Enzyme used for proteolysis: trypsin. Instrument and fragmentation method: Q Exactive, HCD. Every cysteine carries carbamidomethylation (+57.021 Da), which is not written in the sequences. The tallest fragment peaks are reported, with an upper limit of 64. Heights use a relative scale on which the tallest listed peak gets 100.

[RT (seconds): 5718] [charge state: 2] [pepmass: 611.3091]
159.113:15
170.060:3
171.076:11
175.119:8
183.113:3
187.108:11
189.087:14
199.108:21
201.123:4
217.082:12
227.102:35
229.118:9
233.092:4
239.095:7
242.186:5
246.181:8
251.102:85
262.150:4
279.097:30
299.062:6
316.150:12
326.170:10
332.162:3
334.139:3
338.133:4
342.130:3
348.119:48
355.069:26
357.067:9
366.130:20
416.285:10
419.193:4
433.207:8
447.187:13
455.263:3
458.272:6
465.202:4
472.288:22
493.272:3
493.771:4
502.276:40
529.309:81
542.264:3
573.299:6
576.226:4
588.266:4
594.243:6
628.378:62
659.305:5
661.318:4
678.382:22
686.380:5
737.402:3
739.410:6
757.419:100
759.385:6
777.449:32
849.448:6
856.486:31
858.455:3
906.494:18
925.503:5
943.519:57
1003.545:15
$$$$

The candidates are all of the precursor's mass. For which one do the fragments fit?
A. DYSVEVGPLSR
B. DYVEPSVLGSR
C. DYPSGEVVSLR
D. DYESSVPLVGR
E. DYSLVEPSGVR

The answer is DYSVEVGPLSR, option A.

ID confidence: confident, 99%
Fragment ions:
175.119 → y1
262.150 → y2
472.288 → y4
529.309 → y5
628.378 → y6
757.419 → y7
856.486 → y8
943.519 → y9
279.097 → b2
366.130 → b3
465.202 → b4
594.243 → b5
455.263 → y4-NH3
739.410 → y7-H2O
925.503 → y9-H2O
348.119 → b3-H2O
447.187 → b4-H2O
576.226 → b5-H2O
251.102 → a2
338.133 → a3
159.113 → internal SV-CO
183.113 → internal LS-H2O
187.108 → internal SV
201.123 → internal LS
229.118 → internal VE
316.150 → internal SVE
Apparently also in the isolation window: TDPEVFDAVVK (2+, m/z 610.31): b2 217.082, y2 246.181, y4 416.285, y6 678.382, y7 777.449, y8 906.494, y9 1003.545